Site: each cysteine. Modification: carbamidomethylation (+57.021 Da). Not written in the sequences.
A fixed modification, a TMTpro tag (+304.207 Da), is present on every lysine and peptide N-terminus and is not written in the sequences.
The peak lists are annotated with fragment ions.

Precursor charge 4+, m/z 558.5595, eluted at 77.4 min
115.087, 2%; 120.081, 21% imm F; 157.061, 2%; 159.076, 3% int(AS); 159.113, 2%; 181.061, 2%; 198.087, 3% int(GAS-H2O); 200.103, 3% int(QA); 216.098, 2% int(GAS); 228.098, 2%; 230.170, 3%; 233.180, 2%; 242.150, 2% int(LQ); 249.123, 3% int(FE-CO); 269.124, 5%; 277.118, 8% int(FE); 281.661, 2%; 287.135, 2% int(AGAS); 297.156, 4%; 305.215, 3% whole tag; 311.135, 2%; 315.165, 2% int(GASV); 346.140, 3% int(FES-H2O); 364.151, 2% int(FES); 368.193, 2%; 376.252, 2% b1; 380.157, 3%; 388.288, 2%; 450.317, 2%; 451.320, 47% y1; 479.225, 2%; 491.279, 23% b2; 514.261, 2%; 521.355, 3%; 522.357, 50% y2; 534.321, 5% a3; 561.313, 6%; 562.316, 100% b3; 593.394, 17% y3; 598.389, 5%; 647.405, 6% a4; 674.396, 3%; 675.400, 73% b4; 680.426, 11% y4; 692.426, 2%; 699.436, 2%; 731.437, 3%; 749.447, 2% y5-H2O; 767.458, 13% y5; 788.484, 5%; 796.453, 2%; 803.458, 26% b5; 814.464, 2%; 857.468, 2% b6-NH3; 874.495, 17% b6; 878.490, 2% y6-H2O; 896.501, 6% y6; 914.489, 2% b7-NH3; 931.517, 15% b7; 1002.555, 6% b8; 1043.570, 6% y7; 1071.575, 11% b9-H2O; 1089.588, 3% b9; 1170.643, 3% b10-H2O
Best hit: ADALQAGASVFESSAAK
How sure: almost certain, 99%
Matched intensity: 87% | Bonds covered: 16 of 16 | Species: Rattus norvegicus | Measured neutral mass: 2230.209 Da

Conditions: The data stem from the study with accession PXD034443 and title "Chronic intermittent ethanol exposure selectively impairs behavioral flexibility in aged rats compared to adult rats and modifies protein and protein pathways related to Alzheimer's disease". Species sampled: Rattus norvegicus. Sample details: material: hippocampus; time: aged (70 weeks old at start); tmt mix: ethanol gavage and water gavage rats; fraction: 4. Proteolytic enzyme: trypsin. Instrument of acquisition: Q Exactive HF.